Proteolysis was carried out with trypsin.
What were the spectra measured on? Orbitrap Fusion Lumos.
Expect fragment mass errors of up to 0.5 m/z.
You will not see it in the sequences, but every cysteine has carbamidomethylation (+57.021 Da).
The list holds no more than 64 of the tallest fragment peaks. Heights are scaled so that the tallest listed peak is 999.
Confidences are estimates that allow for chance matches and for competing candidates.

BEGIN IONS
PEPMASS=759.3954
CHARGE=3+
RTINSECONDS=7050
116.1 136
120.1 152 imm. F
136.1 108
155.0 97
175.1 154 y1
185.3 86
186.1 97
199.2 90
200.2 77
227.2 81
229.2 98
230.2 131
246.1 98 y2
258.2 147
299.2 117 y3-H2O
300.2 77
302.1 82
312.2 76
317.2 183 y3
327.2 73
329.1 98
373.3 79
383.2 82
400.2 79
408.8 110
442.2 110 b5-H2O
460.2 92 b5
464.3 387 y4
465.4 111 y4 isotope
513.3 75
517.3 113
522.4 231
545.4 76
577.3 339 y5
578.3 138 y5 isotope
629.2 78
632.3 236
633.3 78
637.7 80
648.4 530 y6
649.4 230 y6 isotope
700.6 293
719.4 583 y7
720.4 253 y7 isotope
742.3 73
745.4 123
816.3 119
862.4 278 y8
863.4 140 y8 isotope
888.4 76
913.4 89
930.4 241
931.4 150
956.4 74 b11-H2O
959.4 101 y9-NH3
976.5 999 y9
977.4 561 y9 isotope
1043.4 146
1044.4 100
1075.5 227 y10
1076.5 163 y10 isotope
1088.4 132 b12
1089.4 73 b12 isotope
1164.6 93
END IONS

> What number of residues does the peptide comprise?
Residues: 23.

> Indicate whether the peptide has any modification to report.
Yes, modified as follows: methylation on E16.

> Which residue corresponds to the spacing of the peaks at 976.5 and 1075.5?
The difference is 99.0, which corresponds to valine (V), residue mass 99.1.

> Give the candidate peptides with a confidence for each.
GTPGFSGADLANLVNE[Methyl]AALFAAR, 90%

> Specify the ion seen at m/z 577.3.
The peak at m/z 577.3 is the ion y5, which here means the last 5 residues (LFAAR), charge 1+.

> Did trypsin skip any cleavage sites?
None present.